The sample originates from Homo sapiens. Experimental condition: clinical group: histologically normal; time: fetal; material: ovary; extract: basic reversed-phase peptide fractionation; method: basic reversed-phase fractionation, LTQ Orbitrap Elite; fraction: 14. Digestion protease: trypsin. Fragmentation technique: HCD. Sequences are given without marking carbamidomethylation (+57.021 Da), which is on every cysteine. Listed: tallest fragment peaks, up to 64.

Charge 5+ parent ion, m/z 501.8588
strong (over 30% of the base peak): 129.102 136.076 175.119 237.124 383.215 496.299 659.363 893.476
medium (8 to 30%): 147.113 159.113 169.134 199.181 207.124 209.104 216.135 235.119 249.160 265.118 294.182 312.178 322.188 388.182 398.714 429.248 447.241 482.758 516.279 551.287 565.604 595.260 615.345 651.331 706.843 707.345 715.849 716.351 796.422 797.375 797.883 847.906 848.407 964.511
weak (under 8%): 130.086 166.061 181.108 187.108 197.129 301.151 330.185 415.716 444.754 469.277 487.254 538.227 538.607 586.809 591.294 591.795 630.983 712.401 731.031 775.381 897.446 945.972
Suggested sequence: VSKGDKPVTYEEAHAPHYIAHR (confident)
Modifications: none; Explained intensity: 77%; Bond coverage: 19 of 21; Source protein: Small ribosomal subunit protein uS3m (MRPS24, Q96EL2); Protein positions: 44-65
Assigned peaks: 136.076 = imm. Y, 159.113 = a2, 169.134 = int PV-CO, 175.119 = y1, 181.108 = int AH-CO, 187.108 = b2, 197.129 = int PV, 207.124 = int PH-CO, 209.104 = int AH, 216.135 = int SK, 235.119 = int PH, 237.124 = int TY-CO, 265.118 = int TY, 301.151 = int KGD, 312.178 = y2, 322.188 = int IAH, 330.185 = y5 2+, 383.215 = y3, 388.182 = int SKGD, 398.714 = y6 2+, 429.248 = int KGDK, 447.241 = y7 2+, 482.758 = y8 2+, 487.254 = b5, 496.299 = y4, 551.287 = y9 2+, 565.604 = y14 3+, 586.809 = y10 2+, 615.345 = b6, 630.983 = y16 3+, 651.331 = y11 2+, 659.363 = y5, 706.843 = y12-H2O 2+, 707.345 = y12-NH3 2+, 712.401 = b7, 715.849 = y12 2+, 716.351 = y12 2+ 13C, 731.031 = y19 3+, 796.422 = y6, 797.375 = y13 2+, 797.883 = y13 2+ 13C, 847.906 = y14 2+, 848.407 = y14 2+ 13C, 893.476 = y7, 897.446 = y15 2+, 945.972 = y16 2+, 964.511 = y8